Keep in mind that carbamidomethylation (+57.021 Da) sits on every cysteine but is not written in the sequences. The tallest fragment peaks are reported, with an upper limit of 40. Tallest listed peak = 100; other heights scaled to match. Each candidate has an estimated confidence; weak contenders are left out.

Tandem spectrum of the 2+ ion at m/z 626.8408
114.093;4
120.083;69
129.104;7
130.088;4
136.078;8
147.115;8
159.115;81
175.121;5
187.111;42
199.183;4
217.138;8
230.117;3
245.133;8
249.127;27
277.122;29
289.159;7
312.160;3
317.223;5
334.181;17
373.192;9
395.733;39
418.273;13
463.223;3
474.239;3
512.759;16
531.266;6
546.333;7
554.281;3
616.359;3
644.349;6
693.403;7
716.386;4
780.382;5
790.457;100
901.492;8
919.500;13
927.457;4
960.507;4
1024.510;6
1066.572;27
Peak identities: Imm-F = 120.08 | y1-18 = 129.10 | y1-17 = 130.09 | y1 = 147.12 | a2 = 159.12 | b2 = 187.11 | PF-28 internal = 217.14 | QT internal = 230.12 | PF internal = 245.13 | FE-28 internal = 249.13 | FE internal = 277.12 | y3 = 317.22 | b3 = 334.18 | PFQ internal = 373.19 | y7^2 = 395.73 | y4 = 418.27 | b4 = 463.22 | PFQT internal = 474.24 | PFQTG internal = 531.27 | y5 = 546.33 | PFQTGI internal = 644.35 | y6 = 693.40 | y7 = 790.46 | y8-18 = 901.49 | y8 = 919.50 | y9 = 1066.57
Proposed peptide: SVFEPFQTGIK (confidence 99%)
Chemical formula: C59H89N13O17
Calculated monoisotopic mass: 1251.6499 Da
Cleavages seen: 8 of 10
Protein: ATP synthase subunit alpha (atpA, A0A1D2K0N9)
Order taken from the database: S1-V2, G9-I10

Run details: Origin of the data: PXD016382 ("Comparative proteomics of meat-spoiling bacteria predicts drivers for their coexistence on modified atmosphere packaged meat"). Proteins were cut into peptides with trypsin. Mass spectrometer Q Exactive HF-X, fragmentation HCD.